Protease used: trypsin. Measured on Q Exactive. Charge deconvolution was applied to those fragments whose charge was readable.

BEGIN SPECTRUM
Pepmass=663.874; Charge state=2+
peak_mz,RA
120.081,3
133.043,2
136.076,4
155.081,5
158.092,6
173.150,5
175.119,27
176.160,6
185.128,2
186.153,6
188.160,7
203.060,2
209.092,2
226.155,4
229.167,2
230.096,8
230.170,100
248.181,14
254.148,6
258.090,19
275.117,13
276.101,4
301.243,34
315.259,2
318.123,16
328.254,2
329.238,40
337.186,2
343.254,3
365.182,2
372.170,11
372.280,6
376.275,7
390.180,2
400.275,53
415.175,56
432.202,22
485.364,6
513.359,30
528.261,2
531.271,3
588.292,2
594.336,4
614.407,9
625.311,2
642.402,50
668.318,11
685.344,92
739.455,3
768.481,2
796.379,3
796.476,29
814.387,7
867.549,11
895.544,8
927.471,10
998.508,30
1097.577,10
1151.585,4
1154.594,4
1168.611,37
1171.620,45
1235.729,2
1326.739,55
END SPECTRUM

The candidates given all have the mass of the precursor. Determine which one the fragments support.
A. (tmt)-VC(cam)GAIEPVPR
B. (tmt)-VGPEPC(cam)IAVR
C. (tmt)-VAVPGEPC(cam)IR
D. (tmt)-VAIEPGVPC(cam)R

Choice D, (tmt)-VAIEPGVPC(cam)R. Matched b and y fragment ions: 3 for A, 3 for B, 5 for C and 15 for D.

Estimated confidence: 99%
Peak annotations: 133.043 is imm C(cam), 155.081 is internal PG, 158.092 is y1-NH3, 175.119 is y1, 185.128 is internal AI, 230.096 is internal PC(cam)-CO, 230.170 is whole tag, 254.148 is internal PGV, 258.090 is internal PC(cam), 301.243 is a1, 318.123 is y2-NH3, 329.238 is b1, 372.280 is a2, 400.275 is b2, 415.175 is y3-NH3, 432.202 is y3, 485.364 is a3, 513.359 is b3, 531.271 is y4, 588.292 is y5, 614.407 is a4, 642.402 is b4, 668.318 is y6-NH3, 685.344 is y6, 739.455 is b5, 768.481 is a6, 796.379 is y7-H2O, 796.476 is b6, 814.387 is y7, 867.549 is a7, 895.544 is b7, 927.471 is y8, 998.508 is y9, 1326.739 is precursor